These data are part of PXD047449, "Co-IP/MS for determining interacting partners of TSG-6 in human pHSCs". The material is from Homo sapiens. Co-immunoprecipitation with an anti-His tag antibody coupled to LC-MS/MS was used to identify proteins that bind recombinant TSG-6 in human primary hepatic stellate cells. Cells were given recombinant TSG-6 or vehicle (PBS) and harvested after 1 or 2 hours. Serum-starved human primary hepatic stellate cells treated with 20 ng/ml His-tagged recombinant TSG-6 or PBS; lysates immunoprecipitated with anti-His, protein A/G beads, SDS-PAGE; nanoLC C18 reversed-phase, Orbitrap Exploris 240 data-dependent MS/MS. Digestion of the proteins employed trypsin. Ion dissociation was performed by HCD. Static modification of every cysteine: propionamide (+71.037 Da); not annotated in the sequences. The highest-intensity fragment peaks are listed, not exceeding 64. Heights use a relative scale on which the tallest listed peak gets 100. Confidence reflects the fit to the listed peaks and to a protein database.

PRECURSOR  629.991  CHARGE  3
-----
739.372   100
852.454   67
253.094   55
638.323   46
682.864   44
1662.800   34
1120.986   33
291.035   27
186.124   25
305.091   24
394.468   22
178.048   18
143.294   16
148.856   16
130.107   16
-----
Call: ATVHDPETGKLTTAQYR
How sure: 90%
Modified residues: none; Molecular formula: C81H130N24O28; Monoisotopic mass: 1886.9486 Da; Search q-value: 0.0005; Measured neutral mass: 1886.951 Da
Marked peaks: y5 638.323 | y6 +T 739.372 | y7 +L 852.454 | y12(2+) 682.864 | internal GK 186.124 | internal HD 253.094